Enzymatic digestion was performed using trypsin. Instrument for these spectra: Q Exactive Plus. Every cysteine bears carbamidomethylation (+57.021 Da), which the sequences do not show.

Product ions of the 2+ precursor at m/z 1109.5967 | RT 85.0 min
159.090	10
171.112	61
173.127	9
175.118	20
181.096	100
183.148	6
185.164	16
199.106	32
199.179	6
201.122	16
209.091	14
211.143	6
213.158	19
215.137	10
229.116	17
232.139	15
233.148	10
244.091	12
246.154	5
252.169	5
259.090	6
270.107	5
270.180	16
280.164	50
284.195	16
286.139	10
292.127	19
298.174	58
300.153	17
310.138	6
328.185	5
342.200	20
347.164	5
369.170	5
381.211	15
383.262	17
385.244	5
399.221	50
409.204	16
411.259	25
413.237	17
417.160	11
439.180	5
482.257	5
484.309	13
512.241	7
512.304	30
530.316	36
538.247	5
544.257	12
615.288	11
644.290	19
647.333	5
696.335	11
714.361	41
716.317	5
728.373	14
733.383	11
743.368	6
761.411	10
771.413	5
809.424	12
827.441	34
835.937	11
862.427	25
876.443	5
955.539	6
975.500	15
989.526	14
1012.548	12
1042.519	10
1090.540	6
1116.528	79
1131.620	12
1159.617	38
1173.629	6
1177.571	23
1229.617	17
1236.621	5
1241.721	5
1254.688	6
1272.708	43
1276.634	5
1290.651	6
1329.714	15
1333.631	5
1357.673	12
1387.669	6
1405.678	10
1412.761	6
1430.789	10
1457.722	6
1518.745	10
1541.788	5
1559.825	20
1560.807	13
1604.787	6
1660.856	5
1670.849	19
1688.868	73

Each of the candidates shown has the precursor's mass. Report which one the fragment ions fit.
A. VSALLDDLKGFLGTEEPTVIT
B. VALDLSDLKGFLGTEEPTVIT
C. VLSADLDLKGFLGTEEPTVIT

Candidate B. For the b and y ions, the match counts are 12 for A, 15 for B and 12 for C.

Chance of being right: 99%
Identified fragments: 171.112 b2, 215.137 y2-18, 233.148 y2, 280.164 int(PTV-18), 284.195 b3, 298.174 int(PTV), 300.153 int(ALD), 342.200 int(LDL), 381.211 b4-18, 399.221 b4, 411.259 int(PTVI), 413.237 int(ALDL), 417.160 int(GTEE), 484.309 a5, 512.304 b5, 530.316 y5, 714.361 b7, 771.413 b15-18^2+, 809.424 b8-18, 827.441 b8, 835.937 b16-18^2+, 955.539 b9, 1012.548 b10, 1159.617 b11, 1254.688 b12-18, 1272.708 b12, 1329.714 b13, 1412.761 b14-18, 1430.789 b14, 1559.825 b15, 1670.849 b16-18, 1688.868 b16